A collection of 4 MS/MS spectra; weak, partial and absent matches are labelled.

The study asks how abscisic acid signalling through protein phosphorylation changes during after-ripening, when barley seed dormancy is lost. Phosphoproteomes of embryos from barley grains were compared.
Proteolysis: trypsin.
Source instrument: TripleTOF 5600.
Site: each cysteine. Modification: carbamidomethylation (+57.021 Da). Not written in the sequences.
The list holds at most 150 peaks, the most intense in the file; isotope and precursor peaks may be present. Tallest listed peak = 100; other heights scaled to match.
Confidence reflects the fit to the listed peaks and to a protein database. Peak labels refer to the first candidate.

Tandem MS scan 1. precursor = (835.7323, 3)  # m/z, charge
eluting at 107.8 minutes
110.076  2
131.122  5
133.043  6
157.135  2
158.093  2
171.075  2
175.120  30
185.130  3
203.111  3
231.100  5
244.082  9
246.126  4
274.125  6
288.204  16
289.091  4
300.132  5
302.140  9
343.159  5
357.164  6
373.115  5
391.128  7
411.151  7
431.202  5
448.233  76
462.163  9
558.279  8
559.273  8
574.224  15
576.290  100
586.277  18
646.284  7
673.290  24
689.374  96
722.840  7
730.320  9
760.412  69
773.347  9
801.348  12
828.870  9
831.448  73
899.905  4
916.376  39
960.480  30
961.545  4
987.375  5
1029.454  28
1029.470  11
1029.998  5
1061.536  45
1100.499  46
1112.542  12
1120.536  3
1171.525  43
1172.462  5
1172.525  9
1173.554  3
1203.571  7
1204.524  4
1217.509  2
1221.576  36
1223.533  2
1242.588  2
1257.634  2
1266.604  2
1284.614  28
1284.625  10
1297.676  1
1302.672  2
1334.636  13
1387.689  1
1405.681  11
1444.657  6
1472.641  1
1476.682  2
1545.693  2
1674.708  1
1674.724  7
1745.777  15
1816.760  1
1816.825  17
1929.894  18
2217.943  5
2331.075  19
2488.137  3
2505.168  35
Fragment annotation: 175.120 y1, 288.204 y2, 448.233 y3, 576.290 y4, 689.374 y5, 760.412 y6, 831.448 y7, 960.480 y8, 1061.536 y9, 1221.576 y10, 1334.636 y11, 1405.681 y12, 574.224 b5, 673.290 b6, 730.320 b7, 801.348 b8, 916.376 b9, 1029.470 b10, 1100.499 b11, 1171.525 b12, 586.277 b12++, 1284.625 b13, 1444.657 b14, 722.840 b14++, 1545.693 b15, 773.347 b15++, 1674.724 b16, 1745.777 b17, 1816.825 b18, 1929.894 b19, 2217.943 b21, 2331.075 b22, 158.093 y1-NH3, 431.202 y3-NH3, 558.279 y4-H2O, 559.273 y4-NH3, 1203.571 y10-H2O, 1204.524 y10-NH3, 1387.689 y12-H2O, 1266.604 b13-H2O, 828.870 b16-H2O++, 899.905 b18-H2O++, 2505.168 precursor, 343.159 internal VGAD, 373.115 internal CTE-H2O, 391.128 internal CTE, 462.163 internal CTEA, 133.043 imm. C(cam), 1172.525 b12 M+1
Top hit: DTHGYVGADLAALCTEAALQCIR, 99%
Mods: only the fixed ones
Formula: C105H169N31O36S2
Share of listed intensity explained: 84%
Bond coverage: 18 of 22

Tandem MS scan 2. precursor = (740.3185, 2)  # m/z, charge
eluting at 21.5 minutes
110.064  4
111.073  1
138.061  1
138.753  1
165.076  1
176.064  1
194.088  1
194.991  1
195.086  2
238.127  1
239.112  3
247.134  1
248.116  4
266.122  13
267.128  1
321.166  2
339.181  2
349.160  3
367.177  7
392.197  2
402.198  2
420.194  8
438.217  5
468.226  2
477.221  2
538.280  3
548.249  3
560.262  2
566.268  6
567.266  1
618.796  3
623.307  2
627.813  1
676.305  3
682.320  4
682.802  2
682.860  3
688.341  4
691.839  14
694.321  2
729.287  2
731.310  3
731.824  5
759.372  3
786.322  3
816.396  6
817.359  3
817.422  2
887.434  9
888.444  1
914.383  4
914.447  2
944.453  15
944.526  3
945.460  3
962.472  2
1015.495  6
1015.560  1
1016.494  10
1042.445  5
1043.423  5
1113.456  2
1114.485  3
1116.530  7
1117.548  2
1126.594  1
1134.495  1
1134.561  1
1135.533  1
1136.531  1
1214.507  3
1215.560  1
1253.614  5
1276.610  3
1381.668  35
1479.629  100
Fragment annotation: 729.287 y7, 786.322 y8, 914.383 y10, 1042.445 y12, 1113.456 y13, 1214.507 y14, 266.122 b3, 367.177 b4, 438.217 b5, 566.268 b7, 694.321 b9, 688.341 y8-H3PO4, 759.372 y9-H3PO4, 816.396 y10-H3PO4, 887.434 y11-H3PO4, 944.453 y12-H3PO4, 1015.495 y13-H3PO4, 1116.530 y14-H3PO4, 1253.614 y15-H3PO4, 248.116 b3-H2O, 349.160 b4-H2O, 420.194 b5-H2O, 477.221 b6-H2O, 548.249 b7-H2O, 676.305 b9-H2O, 560.262 b14-NH3++, 1276.610 b16-H2O, 238.127 a3, 731.310 precursor-H2O++, 1479.629 precursor, 267.128 b3 M+1, 567.266 b7 M+1, 888.444 y11-H3PO4 M+1, 945.460 y12-H3PO4 M+1
Top hit: AGHTAGAGAGAGTRASS(+79.97), 50%; AGHTAGAGAGAGTRAS(+79.97)S, 35%; AGHTAGAGAGAGT(+79.97)RASS, 15%
Same sequence; the site is what is uncertain.

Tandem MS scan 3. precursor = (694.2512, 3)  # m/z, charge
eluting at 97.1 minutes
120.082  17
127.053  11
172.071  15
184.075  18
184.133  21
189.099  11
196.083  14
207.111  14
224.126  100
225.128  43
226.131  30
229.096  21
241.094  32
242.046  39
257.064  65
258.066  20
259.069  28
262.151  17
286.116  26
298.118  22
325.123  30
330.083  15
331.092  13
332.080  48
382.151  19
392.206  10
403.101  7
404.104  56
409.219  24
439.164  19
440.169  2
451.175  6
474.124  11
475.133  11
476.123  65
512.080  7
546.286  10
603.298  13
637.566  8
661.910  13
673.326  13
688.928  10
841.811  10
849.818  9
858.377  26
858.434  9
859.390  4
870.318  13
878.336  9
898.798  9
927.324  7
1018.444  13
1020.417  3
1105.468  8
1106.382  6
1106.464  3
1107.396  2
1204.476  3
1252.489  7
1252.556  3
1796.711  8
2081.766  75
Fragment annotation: 262.151 y2, 409.219 y3, 546.286 y4, 603.298 y5, 172.071 b3, 229.096 b4, 286.116 b5, 878.336 b12, 858.377 y8-H3PO4, 1105.468 y10-H3PO4, 325.123 b6-H2O, 382.151 b7-H2O, 439.164 b8-H2O, 120.082 imm. F, 440.169 b8-H2O M+1, 1106.464 y10-H3PO4 M+1
Top hit: GGGGGGGGGGCFSCGES(+79.97)GHFSR, 80%; GGGGGGGGGGCFS(+79.97)CGESGHFSR, 5%
Same sequence; the site is what is uncertain.

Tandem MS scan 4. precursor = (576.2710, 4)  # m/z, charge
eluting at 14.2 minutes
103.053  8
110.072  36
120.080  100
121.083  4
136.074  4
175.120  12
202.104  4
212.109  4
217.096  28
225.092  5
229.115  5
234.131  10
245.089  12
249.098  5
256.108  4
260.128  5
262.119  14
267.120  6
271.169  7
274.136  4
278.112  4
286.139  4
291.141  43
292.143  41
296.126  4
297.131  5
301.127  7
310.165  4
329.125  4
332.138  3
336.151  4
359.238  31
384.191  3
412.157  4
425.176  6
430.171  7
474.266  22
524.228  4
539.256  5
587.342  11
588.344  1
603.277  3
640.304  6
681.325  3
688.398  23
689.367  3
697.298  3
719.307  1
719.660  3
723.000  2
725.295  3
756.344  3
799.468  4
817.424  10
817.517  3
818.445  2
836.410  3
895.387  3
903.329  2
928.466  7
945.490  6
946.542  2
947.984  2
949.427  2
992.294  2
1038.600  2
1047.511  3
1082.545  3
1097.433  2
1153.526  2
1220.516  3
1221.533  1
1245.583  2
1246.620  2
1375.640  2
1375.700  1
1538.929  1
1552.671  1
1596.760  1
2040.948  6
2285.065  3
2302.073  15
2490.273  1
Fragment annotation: 175.120 y1, 359.238 y3, 474.266 y4, 587.342 y5, 688.398 y6, 817.424 y7, 945.490 y8, 1082.545 y9, 2040.948 y17, 262.119 b2, 1220.516 b10, 928.466 y8-NH3, 245.089 b2-NH3, 2302.073 precursor, 301.127 internal YH, 425.176 internal GTHE, 430.171 internal HEY, 110.072 imm. H, 120.080 imm. F, 136.074 imm. Y, 121.083 imm. F M+1, 588.344 y5 M+1
Top hit: FNFSHGTHEYHQETLDALR, 90%
Mods: none
Formula: C102H144N30O32
Share of listed intensity explained: 53%
Bond coverage: 9 of 18